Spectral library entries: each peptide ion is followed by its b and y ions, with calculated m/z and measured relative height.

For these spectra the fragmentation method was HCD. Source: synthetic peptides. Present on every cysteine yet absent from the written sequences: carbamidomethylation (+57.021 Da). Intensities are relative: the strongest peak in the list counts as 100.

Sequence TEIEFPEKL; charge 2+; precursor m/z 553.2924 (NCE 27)
132.102;3% y1
231.098;100% b2
260.197;13% y2
344.182;13% b3
389.239;2% y3
438.247;6% y7²⁺
473.224;12% b4
486.292;60% y4
620.293;4% b5
633.361;48% y5
762.403;44% y6
846.388;2% b7
875.487;91% y7
1004.530;6% y8

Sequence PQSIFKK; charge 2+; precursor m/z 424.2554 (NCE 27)
147.113;60% y1
226.119;57% b2
275.208;15% y2
311.700;1% y5²⁺
313.151;19% b3
375.729;2% y6²⁺
422.276;14% y3
426.235;16% b4
535.360;6% y4
573.303;9% b5
622.392;100% y5
701.398;12% b6
750.451;51% y6

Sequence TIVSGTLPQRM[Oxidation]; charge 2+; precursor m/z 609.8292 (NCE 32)
166.053;13% y1
215.139;100% b2
314.207;12% b3
322.154;4% y2
401.239;5% b4
450.213;3% y3
458.261;4% b5
547.266;97% y4
660.350;19% y5
761.397;15% y6
818.419;36% y7
905.451;85% y8
1004.519;69% y9